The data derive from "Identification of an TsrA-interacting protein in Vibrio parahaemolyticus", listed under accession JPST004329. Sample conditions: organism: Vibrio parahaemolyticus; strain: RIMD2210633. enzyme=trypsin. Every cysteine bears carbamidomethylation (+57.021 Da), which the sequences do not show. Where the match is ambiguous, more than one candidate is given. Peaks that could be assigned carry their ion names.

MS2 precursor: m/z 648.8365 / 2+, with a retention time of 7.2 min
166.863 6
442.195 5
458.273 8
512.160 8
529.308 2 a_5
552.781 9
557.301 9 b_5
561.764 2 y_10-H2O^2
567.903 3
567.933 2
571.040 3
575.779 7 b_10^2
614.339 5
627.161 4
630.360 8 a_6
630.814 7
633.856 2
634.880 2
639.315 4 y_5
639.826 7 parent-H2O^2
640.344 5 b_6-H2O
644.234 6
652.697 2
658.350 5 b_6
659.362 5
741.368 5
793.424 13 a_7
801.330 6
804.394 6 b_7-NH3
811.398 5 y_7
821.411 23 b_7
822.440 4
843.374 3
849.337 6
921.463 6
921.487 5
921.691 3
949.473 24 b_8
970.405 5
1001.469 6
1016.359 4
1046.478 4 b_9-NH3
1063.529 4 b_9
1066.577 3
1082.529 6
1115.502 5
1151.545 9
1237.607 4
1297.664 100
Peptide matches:
1. RSELATYQNSK | 0.99
PTMs: none
Chemical formula: C54H89N17O20
Theoretical neutral mass: 1295.6470 Da
Intensity explained: 33%
Bond coverage: 7 of 10
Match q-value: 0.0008